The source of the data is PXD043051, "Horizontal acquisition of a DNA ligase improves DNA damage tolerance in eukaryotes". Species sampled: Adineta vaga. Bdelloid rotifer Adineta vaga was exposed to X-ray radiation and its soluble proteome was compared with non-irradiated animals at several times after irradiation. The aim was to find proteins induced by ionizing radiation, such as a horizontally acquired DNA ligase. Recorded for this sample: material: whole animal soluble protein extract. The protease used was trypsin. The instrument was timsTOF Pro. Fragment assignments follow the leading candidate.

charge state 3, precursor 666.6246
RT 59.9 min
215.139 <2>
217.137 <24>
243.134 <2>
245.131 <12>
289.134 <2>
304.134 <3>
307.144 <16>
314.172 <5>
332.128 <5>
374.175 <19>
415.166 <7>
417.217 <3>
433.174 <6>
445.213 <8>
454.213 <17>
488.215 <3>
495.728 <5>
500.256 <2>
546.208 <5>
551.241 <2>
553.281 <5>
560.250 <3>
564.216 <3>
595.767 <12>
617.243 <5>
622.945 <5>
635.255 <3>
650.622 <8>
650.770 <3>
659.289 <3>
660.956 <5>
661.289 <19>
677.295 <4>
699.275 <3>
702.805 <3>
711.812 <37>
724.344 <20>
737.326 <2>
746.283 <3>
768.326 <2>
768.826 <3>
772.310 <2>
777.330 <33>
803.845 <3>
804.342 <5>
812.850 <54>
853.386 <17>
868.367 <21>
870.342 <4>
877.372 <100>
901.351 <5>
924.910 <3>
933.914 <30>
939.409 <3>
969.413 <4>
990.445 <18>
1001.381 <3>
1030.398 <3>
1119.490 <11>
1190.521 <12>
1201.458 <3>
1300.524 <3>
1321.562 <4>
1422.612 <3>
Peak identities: 307.144 = y2 +C[Carbamidomethyl]K, 454.213 = y3 +F, 553.281 = y4 +V, 724.344 = y6 +GN, 853.386 = y7 +E, 990.445 = y8 +H, 495.728 = y8++, 1119.490 = y9 +E, 560.250 = y9++, 1190.521 = y10 +A, 595.767 = y10++, 1321.562 = y11 +M, 661.289 = y11++, 1422.612 = y12 +T, 711.812 = y12++, 777.330 = y13++ +M, 812.850 = y14++ +A, 877.372 = y15++ +E, 933.914 = y16++ +L, 622.945 = y16+++, 245.131 = b2 +ML, 374.175 = b3 +E, 445.213 = b4 +A, 677.295 = b6 +MT, 289.134 = y2-H2O, 551.241 = y9-H2O++, 702.805 = y12-H2O++, 768.326 = y13-H2O++, 768.826 = y13-NH3++, 803.845 = y14-H2O++, 804.342 = y14-NH3++, 868.367 = y15-H2O++, 924.910 = y16-H2O++, 659.289 = b6-H2O, 217.137 = a2, 417.217 = a4, 660.956 = parent-NH3+++, 215.139 = LE-CO internal, 243.134 = LE internal, 304.134 = AMT internal, 314.172 = LEA internal, 332.128 = EAM internal, 433.174 = EAMT internal
Proposed peptide: MLEAMTMAEHEGNVFC[Carbamidomethyl]K 99%
Theoretical neutral mass: 1996.8515 Da | Mass error: +0.2 ppm | Explained intensity: 88% | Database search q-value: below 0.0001 | Stretches of unproven order: G12-N13, C16-K17